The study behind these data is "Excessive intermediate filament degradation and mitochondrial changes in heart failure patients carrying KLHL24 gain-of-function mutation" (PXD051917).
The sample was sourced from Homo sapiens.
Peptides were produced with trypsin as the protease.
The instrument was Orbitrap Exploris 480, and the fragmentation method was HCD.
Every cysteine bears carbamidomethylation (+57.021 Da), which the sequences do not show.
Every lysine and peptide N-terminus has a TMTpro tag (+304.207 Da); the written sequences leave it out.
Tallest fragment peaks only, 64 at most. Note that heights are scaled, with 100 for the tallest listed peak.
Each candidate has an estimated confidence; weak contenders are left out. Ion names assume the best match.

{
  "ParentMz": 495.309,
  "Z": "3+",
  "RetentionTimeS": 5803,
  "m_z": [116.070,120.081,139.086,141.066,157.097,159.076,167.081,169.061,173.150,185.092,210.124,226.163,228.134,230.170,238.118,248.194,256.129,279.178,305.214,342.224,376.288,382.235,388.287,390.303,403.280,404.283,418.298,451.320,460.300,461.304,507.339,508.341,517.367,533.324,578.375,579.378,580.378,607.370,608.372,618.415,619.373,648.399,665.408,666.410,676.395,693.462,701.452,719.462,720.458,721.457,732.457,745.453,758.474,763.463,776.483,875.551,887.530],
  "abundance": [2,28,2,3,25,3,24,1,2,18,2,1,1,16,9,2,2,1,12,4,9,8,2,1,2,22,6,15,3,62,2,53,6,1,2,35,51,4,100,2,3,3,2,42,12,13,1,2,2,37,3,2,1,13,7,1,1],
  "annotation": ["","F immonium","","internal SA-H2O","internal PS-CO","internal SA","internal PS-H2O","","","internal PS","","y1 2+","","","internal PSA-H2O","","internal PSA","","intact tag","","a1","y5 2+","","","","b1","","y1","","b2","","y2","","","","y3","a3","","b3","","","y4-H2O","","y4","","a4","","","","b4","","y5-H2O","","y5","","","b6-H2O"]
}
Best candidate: VGFLPSAGK
Confidence: confident
Modified residues: only the fixed ones
Molecular formula: C57[13C]14H116N12[15N]4O17
Theoretical neutral mass: 1482.9055 Da
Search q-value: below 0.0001
Taxon: Homo sapiens
Measured neutral mass: 1482.905 Da
Order taken from the database: none